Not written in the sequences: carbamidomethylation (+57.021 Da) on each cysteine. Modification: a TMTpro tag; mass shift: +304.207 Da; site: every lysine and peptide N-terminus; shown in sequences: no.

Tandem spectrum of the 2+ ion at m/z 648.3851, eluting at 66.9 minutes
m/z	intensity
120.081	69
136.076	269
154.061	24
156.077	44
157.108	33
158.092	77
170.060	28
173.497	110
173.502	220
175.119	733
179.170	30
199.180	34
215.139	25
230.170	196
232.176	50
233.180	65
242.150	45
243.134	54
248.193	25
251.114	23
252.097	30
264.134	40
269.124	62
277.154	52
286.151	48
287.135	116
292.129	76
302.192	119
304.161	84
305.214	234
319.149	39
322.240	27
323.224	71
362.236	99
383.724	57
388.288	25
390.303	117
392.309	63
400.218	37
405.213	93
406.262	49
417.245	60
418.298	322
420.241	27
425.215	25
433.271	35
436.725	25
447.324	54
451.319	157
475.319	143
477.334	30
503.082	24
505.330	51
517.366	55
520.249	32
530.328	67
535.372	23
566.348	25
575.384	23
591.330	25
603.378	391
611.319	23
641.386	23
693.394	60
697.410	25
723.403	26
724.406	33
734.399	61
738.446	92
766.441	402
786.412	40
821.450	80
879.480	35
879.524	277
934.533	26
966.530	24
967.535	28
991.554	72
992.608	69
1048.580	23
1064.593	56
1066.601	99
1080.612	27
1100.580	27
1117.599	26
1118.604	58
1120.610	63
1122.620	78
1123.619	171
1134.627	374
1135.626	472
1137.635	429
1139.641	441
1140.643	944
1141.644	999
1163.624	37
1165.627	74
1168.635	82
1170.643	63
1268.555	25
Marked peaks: 175.119 y1 +R; 304.161 y2 +E; 417.245 y3 +I; 530.328 y4 +L; 693.394 y5 +Y; 821.450 y6 +Q; 934.533 y7 +I; 362.236 b1 +G; 475.319 b2 +I; 603.378 b3 +Q; 766.441 b4 +Y; 879.524 b5 +L; 992.608 b6 +I; 157.108 y1-H2O; 158.092 y1-NH3; 286.151 y2-H2O; 287.135 y2-NH3; 400.218 y3-NH3; 447.324 a2; 575.384 a3; 738.446 a4; 405.213 int IQY; 136.076 immonium Y; 305.214 tag ion
Sequence: GIQYLIER (0.99)
Chemical formula: C53[13C]7H99N13[15N]2O16; Calculated mass: 1294.7570 Da; Error: -1.0 ppm; Share of listed intensity explained: 32%; Backbone bonds with an ion: 7 of 7; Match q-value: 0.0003

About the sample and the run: Sample from Rattus norvegicus. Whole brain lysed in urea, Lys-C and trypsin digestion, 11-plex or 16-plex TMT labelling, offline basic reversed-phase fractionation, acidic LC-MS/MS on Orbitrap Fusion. Experimental condition: material: whole brain. Digested with trypsin. The measurements used Orbitrap Fusion as the mass spectrometer and HCD for fragmentation.